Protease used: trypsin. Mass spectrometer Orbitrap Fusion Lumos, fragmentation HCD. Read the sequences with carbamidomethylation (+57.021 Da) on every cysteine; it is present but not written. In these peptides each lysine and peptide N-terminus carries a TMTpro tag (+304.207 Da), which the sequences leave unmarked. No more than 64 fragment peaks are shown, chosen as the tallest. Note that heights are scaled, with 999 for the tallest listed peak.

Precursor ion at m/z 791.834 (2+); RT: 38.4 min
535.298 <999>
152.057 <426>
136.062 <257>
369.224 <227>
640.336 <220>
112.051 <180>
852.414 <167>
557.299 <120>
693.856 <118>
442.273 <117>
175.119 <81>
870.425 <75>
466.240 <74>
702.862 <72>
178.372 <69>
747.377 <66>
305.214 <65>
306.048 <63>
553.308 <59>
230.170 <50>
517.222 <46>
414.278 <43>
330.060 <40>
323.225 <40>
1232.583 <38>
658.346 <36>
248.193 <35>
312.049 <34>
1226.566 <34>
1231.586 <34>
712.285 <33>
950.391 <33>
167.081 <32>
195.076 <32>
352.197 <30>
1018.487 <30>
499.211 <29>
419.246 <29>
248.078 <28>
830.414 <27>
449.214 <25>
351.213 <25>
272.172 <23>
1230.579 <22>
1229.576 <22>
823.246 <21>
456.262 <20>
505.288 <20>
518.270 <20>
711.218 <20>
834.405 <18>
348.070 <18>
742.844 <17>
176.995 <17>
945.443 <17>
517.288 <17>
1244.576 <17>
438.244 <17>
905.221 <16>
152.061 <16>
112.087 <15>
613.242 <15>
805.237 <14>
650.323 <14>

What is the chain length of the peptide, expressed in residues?
A total of 10 residues.

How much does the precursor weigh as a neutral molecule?
1581.653 Da, calculated as (m/z − 1.00728) × 2.

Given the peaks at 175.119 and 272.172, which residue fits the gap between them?
The residue mass of proline (P) is 97.053, which matches the gap of 97.053.

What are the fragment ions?
535.298: y5-98, 369.224: y3, 640.336: b3-98, 852.414: b5-98, 557.299: b2, 442.273: b1, 175.119: y1, 747.377: y7-98, 305.214: cleaved tag, 414.278: a1, 950.391: b5, 352.197: y3-17, 351.213: y3-18, 272.172: y2, 742.844: p-98^2, 438.244: y4-98, 112.087: R-17 immonium, 650.323: y6-98

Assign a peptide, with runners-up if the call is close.
HDT(+79.97)PDPS(+79.97)PPR
Estimated confidence: high
Alternative assignments: n/a

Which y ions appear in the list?
y1, y2 and y3.

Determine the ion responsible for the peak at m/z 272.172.
m/z 272.172 = y2; the last 2 residues (PR), charge 1+.